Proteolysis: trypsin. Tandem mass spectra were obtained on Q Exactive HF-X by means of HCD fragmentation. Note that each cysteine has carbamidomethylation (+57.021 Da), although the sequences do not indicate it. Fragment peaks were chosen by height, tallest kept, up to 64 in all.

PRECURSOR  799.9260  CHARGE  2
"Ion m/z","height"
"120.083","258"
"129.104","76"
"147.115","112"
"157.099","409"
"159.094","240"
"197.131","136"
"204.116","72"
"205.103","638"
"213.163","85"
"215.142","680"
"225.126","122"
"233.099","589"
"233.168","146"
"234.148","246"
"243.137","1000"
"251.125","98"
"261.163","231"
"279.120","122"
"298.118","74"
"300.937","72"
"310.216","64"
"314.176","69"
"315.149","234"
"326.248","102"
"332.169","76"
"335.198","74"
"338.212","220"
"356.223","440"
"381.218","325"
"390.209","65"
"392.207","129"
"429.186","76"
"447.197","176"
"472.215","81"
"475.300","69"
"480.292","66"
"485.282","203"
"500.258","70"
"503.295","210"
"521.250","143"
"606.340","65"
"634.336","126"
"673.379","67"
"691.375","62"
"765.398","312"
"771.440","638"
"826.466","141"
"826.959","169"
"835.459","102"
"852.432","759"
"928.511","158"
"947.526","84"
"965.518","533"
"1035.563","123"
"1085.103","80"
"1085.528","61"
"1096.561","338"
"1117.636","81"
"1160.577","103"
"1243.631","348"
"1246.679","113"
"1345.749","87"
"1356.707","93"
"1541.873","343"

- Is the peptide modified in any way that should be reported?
  No.

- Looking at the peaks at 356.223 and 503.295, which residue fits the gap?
  The separation is 147.072, consistent with phenylalanine (F) at residue mass 147.068.

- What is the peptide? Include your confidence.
  EIIFMISGNNVFSK (0.99)

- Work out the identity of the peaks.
  - imm(F), 120.083
- y1-H2O, 129.104
- y1, 147.115
- a2, 215.142
- b2-H2O, 225.126
- int(IF-CO), 233.168
- y2, 234.148
- b2, 243.137
- int(FM-CO), 251.125
- int(IF), 261.163
- int(FM), 279.120
- int(MIS), 332.169
- b3-H2O, 338.212
- b3, 356.223
- y3, 381.218
- int(IFM), 392.207
- a4, 475.300
- y4, 480.292
- b4-H2O, 485.282
- b4, 503.295
- a5, 606.340
- b5, 634.336
- y7, 765.398
- y8, 852.432
- y9, 965.518
- y10, 1096.561
- y11, 1243.631
- y12, 1356.707